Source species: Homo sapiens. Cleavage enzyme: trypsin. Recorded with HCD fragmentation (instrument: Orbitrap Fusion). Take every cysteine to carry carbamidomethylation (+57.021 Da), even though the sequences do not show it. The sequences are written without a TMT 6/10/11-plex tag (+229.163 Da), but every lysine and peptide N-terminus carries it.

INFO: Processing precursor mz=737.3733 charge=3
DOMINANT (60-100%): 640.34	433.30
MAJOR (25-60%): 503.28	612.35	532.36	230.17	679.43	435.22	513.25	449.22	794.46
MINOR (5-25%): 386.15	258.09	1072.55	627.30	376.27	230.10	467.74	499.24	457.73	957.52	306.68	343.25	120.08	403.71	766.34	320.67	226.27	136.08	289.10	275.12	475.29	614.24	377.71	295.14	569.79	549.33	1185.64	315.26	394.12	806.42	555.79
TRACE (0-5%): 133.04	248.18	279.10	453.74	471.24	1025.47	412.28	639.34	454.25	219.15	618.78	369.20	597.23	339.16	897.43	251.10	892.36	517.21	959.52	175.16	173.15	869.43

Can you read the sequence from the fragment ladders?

At charge 3+, a precursor m/z of 737.3733 gives a neutral mass of 2209.098 Da.

Start at 19.018 (water plus a proton) and follow the y series from the C-terminus:
y1 376.27: +357.25 = K(+229.16)
y2 433.30: +57.03 = G
y3 532.36: +99.06 = V
y4 679.43: +147.07 = F
y5 794.46: +115.03 = D
y6 957.52: +163.06 = Y
y7 1072.55: +115.03 = D
y8 1185.64: +113.09 = L/I
Delta (MH+ - last y): 1024.47 = a stretch of undetermined residues

For the b series, read from the N-terminus and start from a proton (1.007):
b1 343.25: +342.24 = L/I with the terminal +229.16
b2 503.28: +160.03 = C(+57.02)
b3 640.34: +137.06 = H
b5 897.43: +257.09 = possibly C(+57.02) + P, or E + Q (order not shown)

From b 897.43, y 1185.64 and the neutral mass: 128.04 = Q

Together the steps give LCH[257.09]QLDYDFVGK, with each open stretch written as its mass. L = Leu or Ile.

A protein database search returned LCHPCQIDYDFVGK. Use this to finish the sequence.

PC[+57.0215] accounts for the 257.09 gap (calc. 257.083).
The peptide's calculated mass is 2209.107 Da.

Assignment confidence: 99%
Fragment matches: b3 = 640.34; y2 = 433.30; b2 = 503.28; a3 = 612.35; y3 = 532.36; intact tag = 230.17; y4 = 679.43; b6(2+) = 513.25; b5(2+) = 449.22; y5 = 794.46; int PCQ = 386.15; int PC = 258.09; y7 = 1072.55; b8(2+) = 627.30; y1 = 376.27; int PC-28 = 230.10; y6 = 957.52; b1 = 343.25; imm(F) = 120.08; b10(2+) = 766.34; b3(2+) = 320.67; imm(Y) = 136.08; int CQ = 289.10; a2 = 475.29; b7(2+) = 569.79; y8 = 1185.64; a1 = 315.26; int DYD = 394.12; imm(C(cam)) = 133.04; int DY = 279.10; b8-17(2+) = 618.78; b4(2+) = 369.20; b5 = 897.43; int DY-28 = 251.10; int CQID = 517.21; a5 = 869.43